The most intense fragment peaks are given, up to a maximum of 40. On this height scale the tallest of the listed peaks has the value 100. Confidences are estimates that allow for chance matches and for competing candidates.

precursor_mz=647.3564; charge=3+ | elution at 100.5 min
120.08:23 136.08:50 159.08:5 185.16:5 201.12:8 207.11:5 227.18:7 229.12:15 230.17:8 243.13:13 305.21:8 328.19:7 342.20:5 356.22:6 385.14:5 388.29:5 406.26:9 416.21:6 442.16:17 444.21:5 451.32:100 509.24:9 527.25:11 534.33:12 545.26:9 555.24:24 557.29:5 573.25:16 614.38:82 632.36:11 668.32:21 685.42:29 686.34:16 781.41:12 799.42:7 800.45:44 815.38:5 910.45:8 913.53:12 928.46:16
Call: ETGDGIILEVLDAYK[+304.2071] (almost certain, 99%)
PTMs: a TMTpro tag on K15
Intensity explained: 82%
Backbone bonds with an ion: 9 of 14
What each peak is: 136.08 = Imm-Y, 159.08 = int(TG), 201.12 = int(EV-CO), 227.18 = int(II), 229.12 = int(EV), 243.13 = int(LE), 305.21 = intact tag, 328.19 = int(VLD), 342.20 = int(LEV), 356.22 = int(ILE), 385.14 = b4-H2O, 442.16 = b5-H2O, 451.32 = y1, 545.26 = a6, 555.24 = b6-H2O, 573.25 = b6, 614.38 = y2, 668.32 = b7-H2O, 685.42 = y3, 686.34 = b7, 781.41 = b8-H2O, 799.42 = b8, 800.45 = y4, 910.45 = b9-H2O, 913.53 = y5, 928.46 = b9

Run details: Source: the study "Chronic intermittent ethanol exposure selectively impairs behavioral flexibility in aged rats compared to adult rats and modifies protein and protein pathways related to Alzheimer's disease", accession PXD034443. Organism: Rattus norvegicus. Sample conditions: material: hippocampus; time: young adult (8 weeks old at start); tmt mix: ethanol gavage and water gavage rats; fraction: 16. Digestion: trypsin. Instrument for these spectra: Q Exactive HF.